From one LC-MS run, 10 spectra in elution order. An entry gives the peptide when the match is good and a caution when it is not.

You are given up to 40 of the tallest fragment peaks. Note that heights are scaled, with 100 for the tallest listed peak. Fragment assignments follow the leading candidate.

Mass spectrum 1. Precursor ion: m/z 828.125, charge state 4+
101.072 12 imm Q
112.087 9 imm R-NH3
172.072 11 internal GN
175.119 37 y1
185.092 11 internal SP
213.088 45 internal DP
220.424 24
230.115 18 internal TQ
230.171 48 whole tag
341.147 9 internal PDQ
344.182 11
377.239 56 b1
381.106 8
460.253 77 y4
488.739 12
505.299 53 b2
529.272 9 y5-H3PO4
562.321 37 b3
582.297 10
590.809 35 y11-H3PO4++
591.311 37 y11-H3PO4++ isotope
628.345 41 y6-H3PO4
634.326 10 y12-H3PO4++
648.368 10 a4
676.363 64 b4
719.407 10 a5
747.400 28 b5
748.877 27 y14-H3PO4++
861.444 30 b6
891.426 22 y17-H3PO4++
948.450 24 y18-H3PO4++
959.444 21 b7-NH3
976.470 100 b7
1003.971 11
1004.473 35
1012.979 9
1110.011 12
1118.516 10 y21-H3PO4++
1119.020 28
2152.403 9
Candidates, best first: {"(+229.16)-FQGNANDPDQNGNNTQSPPSRDVS(+79.97)PTSR": "near certain"}
Formula: C128[13C]4H207N43[15N]O54P
Calculated mass: 3308.4646 Da
Share of listed intensity explained: 84%
Protein: Cortactin-binding protein 2 (Cttnbp2, B9EJA2)
Organism: Mus musculus

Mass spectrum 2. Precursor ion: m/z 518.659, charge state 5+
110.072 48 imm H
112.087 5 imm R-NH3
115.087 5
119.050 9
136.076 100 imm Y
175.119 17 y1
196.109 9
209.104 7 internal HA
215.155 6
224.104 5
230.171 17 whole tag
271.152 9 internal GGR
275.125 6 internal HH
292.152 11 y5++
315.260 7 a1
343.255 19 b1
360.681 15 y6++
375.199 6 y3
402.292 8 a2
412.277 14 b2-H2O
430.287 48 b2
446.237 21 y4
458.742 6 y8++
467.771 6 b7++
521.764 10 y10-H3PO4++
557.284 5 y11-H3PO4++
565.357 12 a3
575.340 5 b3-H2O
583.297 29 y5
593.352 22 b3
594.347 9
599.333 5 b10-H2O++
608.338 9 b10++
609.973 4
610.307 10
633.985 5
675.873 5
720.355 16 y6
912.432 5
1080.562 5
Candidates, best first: {"(+229.16)-LSYAGGRPPSYAGS(+79.97)PVHHAAER": "near certain"}
Formula: C108[13C]4H171N33[15N]O35P
Calculated mass: 2588.2488 Da
Share of listed intensity explained: 86%
Protein: SRC kinase signaling inhibitor 1 (Srcin1, Q9QWI6)
Organism: Mus musculus

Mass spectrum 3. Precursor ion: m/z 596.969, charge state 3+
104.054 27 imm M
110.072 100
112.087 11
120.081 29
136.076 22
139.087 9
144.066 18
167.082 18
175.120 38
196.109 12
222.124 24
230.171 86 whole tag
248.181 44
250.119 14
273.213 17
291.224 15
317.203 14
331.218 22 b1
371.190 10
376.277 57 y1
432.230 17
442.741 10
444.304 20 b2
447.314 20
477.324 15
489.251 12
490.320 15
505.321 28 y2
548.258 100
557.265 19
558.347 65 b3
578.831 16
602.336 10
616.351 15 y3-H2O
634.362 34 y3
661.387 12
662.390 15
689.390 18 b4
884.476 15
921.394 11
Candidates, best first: {"(+229.16)-TLNMTTS(+79.97)PEEK(+229.16)": "toss-up", "(+229.16)-TLNMTT(+79.97)SPEEK(+229.16)": "long shot", "(+229.16)-TLNMT(+79.97)TSPEEK(+229.16)": "long shot"}
The doubt is over which residue is modified.
Protein: GMP synthase [glutamine-hydrolyzing] (Gmps, Q3THK7)
Organism: Mus musculus

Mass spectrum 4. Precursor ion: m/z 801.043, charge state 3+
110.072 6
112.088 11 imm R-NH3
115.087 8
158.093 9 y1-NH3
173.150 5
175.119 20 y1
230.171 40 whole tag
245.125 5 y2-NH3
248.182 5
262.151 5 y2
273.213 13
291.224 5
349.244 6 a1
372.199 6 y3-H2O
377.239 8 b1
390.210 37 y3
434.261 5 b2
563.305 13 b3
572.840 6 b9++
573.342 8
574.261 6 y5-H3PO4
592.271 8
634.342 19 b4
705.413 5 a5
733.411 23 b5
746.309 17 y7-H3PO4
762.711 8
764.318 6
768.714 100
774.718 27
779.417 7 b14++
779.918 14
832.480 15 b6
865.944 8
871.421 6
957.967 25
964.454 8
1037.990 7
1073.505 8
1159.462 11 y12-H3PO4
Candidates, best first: {"(+229.16)-FGEAVVVGRPGSGDGDS(+79.97)DQSR": "toss-up", "(+229.16)-FGEAVVVGRPGS(+79.97)GDGDSDQSR": "long shot"}
The doubt is over which residue is modified.
Protein: Voltage-dependent R-type calcium channel subunit alpha-1E (Cacna1e, Q61290)
Organism: Mus musculus

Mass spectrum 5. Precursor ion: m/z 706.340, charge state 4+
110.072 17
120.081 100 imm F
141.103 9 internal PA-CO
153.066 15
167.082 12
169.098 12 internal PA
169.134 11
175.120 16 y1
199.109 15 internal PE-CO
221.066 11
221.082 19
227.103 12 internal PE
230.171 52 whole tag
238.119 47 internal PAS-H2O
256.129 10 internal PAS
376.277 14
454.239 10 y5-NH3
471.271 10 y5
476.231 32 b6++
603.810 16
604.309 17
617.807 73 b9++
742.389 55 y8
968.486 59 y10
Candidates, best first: {"(+229.16)-SRS(+79.97)PVDSPVPASM(+15.99)FAPEPSSPGAAR": "likely", "(+229.16)-S(+79.97)RSPVDSPVPASM(+15.99)FAPEPSSPGAAR": "long shot", "(+229.16)-SRSPVDS(+79.97)PVPASM(+15.99)FAPEPSSPGAAR": "long shot"}
The doubt is over which residue is modified.
Protein: GTP-binding protein 1 (Gtpbp1, O08582)
Organism: Mus musculus

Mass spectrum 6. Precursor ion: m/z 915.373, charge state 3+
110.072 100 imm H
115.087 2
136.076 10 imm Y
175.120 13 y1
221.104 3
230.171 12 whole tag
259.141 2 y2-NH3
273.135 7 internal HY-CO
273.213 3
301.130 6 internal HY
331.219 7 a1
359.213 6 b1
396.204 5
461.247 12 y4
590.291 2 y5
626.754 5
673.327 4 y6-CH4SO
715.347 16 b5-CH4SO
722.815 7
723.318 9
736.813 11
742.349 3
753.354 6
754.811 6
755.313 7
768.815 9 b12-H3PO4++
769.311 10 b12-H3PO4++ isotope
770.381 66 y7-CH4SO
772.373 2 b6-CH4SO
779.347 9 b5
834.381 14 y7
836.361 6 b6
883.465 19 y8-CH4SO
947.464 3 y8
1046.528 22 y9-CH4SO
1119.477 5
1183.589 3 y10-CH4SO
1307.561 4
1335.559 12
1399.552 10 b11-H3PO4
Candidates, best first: {"(+229.16)-EM(+15.99)GTDGYSDS(+79.97)EHYLPM(+15.99)EGQTR": "likely", "(+229.16)-EM(+15.99)GTDGYS(+79.97)DSEHYLPM(+15.99)EGQTR": "long shot"}
The doubt is over which residue is modified.

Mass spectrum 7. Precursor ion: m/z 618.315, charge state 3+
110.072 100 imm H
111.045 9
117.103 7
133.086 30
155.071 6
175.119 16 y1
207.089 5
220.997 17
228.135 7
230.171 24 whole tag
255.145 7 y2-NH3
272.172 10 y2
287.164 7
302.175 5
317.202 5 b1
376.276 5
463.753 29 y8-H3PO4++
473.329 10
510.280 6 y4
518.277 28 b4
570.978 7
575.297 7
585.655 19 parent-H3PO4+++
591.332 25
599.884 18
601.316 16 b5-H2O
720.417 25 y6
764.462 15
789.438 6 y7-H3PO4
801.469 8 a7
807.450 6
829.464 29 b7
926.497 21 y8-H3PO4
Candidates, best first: {"(+229.16)-SSGGTPLHS(+79.97)PLHTPR": "near certain"}
Formula: C74[13C]4H127N23[15N]O26P
Calculated mass: 1851.9196 Da
Share of listed intensity explained: 65%
Protein: Serine/threonine-protein kinase BRSK1 (Brsk1, Q5RJI5)
Organism: Mus musculus

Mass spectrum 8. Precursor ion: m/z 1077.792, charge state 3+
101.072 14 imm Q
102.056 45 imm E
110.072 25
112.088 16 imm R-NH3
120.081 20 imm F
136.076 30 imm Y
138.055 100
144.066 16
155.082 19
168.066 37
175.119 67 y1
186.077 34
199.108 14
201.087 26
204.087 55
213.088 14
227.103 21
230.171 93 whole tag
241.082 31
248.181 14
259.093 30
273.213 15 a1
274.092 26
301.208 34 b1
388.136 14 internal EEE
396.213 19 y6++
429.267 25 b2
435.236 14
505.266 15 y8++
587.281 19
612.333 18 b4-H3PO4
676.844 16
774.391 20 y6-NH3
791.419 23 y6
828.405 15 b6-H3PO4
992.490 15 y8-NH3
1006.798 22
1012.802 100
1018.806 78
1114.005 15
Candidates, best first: {"(+229.16)-AQNS(+79.97)TDS(+79.97)AAEEEEEAEAAAFPEAYRR": "toss-up", "(+229.16)-AQNST(+79.97)DS(+79.97)AAEEEEEAEAAAFPEAYRR": "long shot"}
The doubt is over which residue is modified.
Protein: Brain-enriched guanylate kinase-associated protein (Begain, Q68EF6)
Organism: Mus musculus

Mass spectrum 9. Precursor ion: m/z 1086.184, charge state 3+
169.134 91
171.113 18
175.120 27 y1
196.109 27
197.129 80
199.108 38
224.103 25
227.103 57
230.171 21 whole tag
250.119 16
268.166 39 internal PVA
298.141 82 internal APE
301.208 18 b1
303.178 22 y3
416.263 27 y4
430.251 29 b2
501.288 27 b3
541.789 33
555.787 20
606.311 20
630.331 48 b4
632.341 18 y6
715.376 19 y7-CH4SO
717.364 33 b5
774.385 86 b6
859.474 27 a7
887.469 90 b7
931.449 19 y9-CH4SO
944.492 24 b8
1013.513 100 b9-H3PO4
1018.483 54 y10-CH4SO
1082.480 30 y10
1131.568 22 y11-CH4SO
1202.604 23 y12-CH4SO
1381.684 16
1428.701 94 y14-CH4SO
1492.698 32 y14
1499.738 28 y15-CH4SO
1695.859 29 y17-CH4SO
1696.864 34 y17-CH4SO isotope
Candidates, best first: {"(+229.16)-AEAESGLGS(+79.97)PTSTPVAPEALSSEM(+15.99)SELGAR": "near certain"}
Formula: C129[13C]4H220N34[15N]O55PS
Calculated mass: 3255.5057 Da
Share of listed intensity explained: 71%
Protein: Calmodulin-regulated spectrin-associated protein 3 (Camsap3, Q80VC9)
Organism: Mus musculus

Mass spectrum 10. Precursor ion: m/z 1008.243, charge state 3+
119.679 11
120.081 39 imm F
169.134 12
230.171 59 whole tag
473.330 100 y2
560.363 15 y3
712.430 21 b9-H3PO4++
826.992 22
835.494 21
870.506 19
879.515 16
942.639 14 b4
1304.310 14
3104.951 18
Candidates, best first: {"(+229.16)-IEK(+229.16)LPS(+79.97)ISDLDSIFGPVLSPK(+229.16)": "long shot", "(+229.16)-IEK(+229.16)LPSIS(+79.97)DLDSIFGPVLSPK(+229.16)": "long shot", "(+229.16)-IEK(+229.16)LPSISDLDS(+79.97)IFGPVLSPK(+229.16)": "long shot"}
The doubt is over which residue is modified.

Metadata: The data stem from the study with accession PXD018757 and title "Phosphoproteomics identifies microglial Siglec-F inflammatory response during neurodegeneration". Species of origin: Mus musculus. Experimental condition: method: TMT labelled, phosphopeptide enrichment, LC-MS/MS. Digest: trypsin. For these spectra the fragmentation method was HCD.